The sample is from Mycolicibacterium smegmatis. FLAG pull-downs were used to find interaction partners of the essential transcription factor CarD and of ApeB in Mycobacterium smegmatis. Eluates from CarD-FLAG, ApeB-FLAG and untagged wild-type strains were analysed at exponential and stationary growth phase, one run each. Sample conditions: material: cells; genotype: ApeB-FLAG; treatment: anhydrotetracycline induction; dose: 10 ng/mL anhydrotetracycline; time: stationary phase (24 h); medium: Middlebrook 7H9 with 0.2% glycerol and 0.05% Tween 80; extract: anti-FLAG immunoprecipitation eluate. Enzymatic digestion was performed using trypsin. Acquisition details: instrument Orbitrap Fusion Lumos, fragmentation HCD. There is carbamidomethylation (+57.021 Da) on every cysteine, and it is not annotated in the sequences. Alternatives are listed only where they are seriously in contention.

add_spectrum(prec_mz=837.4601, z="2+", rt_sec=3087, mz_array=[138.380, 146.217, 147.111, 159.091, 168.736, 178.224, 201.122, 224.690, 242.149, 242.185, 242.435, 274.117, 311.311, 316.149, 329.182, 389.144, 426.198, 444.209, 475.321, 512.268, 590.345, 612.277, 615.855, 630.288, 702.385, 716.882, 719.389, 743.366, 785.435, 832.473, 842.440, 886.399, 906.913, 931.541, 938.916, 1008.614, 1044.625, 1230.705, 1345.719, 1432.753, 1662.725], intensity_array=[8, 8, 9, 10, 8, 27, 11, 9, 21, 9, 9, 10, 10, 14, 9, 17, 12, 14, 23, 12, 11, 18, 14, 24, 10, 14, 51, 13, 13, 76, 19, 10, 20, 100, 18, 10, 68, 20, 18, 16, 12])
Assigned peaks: 147.111 (y(1) +K), 475.321 (y(4) +SKI), 590.345 (y(5) +D), 719.389 (y(6) +E), 832.473 (y(7) +I), 931.541 (y(8) +V), 1044.625 (y(9) +I), 1230.705 (y(10) +W), 615.855 (y(10)(2+)), 1345.719 (y(11) +D), 1432.753 (y(12) +S), 716.882 (y(12)(2+)), 242.149 (b(3) +GAL), 329.182 (b(4) +S), 444.209 (b(5) +D), 630.288 (b(6) +W), 743.366 (b(7) +I), 842.440 (b(8) +V), 242.185 (y(2)-18), 426.198 (b(5)-18), 612.277 (b(6)-18), 201.122 (int. LS), 316.149 (int. LSD), 389.144 (int. SDW), 159.091 (imm W)
Top candidate: GALSDWIVIEDSKIK
Probability correct: 0.99
Mods: none
Intensity explained: 76%
Bond coverage: 10 of 14
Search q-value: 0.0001
Source protein: Hydrogenase-2, large subunit (hybC, A0QUM7)
Species: Mycolicibacterium smegmatis
Measured neutral mass: 1672.906 Da
Residues whose order the peaks leave open: G1-L3, S12-I14